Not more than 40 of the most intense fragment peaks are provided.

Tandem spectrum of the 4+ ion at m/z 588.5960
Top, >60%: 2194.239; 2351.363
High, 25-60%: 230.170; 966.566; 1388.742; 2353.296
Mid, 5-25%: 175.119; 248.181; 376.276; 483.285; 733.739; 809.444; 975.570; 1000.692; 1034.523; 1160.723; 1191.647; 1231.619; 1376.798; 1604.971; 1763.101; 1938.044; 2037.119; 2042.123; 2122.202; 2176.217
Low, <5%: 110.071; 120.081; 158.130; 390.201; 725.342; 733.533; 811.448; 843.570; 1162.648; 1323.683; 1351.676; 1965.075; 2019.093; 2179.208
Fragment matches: 376.276 [y(1) +K(+229.16)], 733.533 [y(2) +K(+229.16)], 1000.692 [y(5) +PGI], 1160.723 [y(6) +C(+57.02)], 1376.798 [y(8) +TD], 390.201 [b(1) +(+229.16)-C(+57.02)], 975.570 [b(4) +LK(+229.16)D], 1191.647 [b(6) +TD], 1351.676 [b(7) +C(+57.02)], 1323.683 [a(7)], 2351.363 [prec], 230.170 [intact tag]
Assignment: (+229.16)-C(+57.02)LK(+229.16)DTDC(+57.02)PGIK(+229.16)K(+229.16) (prob. 99%)
Modified residues: a TMT 6/10/11-plex tag on the N-terminus, carbamidomethylation on C1, a TMT 6/10/11-plex tag on K3, carbamidomethylation on C7, a TMT 6/10/11-plex tag on K11 and a TMT 6/10/11-plex tag on K12
Calculated monoisotopic mass: 2350.3524 Da
Cleavages seen: 6 of 11
Protein: Elafin (PI3, P19957)
Neutral mass: 2350.355 Da

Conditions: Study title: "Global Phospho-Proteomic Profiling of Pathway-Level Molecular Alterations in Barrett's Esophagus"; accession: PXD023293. The sample was obtained from Homo sapiens. The sample: material: esophageal biopsy; multiplexed: Barrett's esophagus, paired adjacent normal and non-Barrett's control biopsies. The digest was prepared with trypsin. Instrument of acquisition: Q Exactive HF-X. These are deconvoluted peaks, so an ion of higher charge, the precursor included, can appear at its 1+ m/z.